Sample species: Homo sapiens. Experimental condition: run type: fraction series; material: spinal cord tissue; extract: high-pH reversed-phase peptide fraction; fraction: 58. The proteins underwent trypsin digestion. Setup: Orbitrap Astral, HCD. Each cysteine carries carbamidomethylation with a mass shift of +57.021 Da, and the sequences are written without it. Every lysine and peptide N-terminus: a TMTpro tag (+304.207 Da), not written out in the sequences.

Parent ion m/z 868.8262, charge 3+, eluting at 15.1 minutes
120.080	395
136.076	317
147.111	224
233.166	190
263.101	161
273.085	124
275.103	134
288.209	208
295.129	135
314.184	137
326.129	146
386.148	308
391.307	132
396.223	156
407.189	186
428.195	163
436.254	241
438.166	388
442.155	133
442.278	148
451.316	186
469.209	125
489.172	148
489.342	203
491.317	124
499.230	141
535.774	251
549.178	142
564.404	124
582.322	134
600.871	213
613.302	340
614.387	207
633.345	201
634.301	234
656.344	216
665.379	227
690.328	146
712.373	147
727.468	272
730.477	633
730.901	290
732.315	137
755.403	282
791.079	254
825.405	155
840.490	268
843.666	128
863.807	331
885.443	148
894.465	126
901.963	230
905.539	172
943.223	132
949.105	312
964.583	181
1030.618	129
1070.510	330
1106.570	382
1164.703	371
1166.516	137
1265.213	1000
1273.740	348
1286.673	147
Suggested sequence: IAQLFSISPCQISQIYK (probable)
Modifications: only the fixed ones; Calculated mass: 2603.4642 Da; Explained intensity: 22%; Bond coverage: 7 of 16; Protein match: Alpha-globin transcription factor CP2 (TFCP2, Q12800); Protein's organism: Homo sapiens; Measured neutral mass: 2603.457 Da
Peak assignments: imm(F) (120.080), imm(Y) (136.076), y1 (451.316), b2 (489.342), y2 (614.387), y9-NH3(2+) (712.373), y3 (727.468), b4 (730.477), y10-H2O(2+) (755.403), b6 (964.583), b8 (1164.703)